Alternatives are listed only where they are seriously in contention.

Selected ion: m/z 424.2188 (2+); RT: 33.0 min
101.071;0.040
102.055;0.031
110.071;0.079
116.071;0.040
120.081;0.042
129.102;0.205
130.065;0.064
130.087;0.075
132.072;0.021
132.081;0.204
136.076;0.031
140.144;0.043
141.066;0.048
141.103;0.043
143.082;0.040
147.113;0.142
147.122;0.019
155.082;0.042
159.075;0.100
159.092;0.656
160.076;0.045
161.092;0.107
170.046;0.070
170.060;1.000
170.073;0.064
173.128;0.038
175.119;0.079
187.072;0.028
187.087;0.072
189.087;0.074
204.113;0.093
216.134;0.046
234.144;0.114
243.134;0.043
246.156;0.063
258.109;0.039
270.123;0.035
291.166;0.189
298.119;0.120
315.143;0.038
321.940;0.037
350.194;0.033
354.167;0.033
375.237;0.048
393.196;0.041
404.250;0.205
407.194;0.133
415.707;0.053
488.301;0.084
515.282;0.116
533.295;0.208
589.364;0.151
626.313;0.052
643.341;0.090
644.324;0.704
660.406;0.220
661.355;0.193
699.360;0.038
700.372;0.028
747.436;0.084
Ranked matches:
#1 WQELGSK - firm
Elemental formula: C38H58N10O12; Calculated mass: 846.4236 Da; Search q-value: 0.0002; Source protein: Myosin-binding protein C, fast-type (Mybpc2, Q5XKE0); Residues: 89-95; Measured neutral mass: 846.423 Da; Residues whose order the peaks leave open: none
Explained peaks: y1 at 147.113, y2 at 234.144, y3 at 291.166, y4 at 404.250, y5 at 533.295, y6 at 661.355, b2 at 315.143, y1-H2O at 129.102, y1-NH3 at 130.087, y2-H2O at 216.134, y5-H2O at 515.282, y6-H2O at 643.341, y6-NH3 at 644.324, b2-NH3 at 298.119, p-NH3(2+) at 415.707, EL internal at 243.134, QE internal at 258.109, immonium Q at 101.071, immonium E at 102.055, immonium W at 159.092
Probably mixed in: TSATLTVR (2+, m/z 424.75): y1 at 175.119, b2 at 189.087, y3 at 375.237, y5 at 589.364, y6 at 660.406, y7 at 747.436

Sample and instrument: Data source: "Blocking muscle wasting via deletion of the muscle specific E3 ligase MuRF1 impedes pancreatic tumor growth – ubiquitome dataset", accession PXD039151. Organism: Mus musculus. Conditions of this sample: material: tibialis anterior muscle (pooled); extract: diGly (K-ε-GG) ubiquitin remnant peptide enrichment. Proteins were subjected to digestion with trypsin. Note that the data were acquired on Orbitrap Fusion Lumos with HCD fragmentation.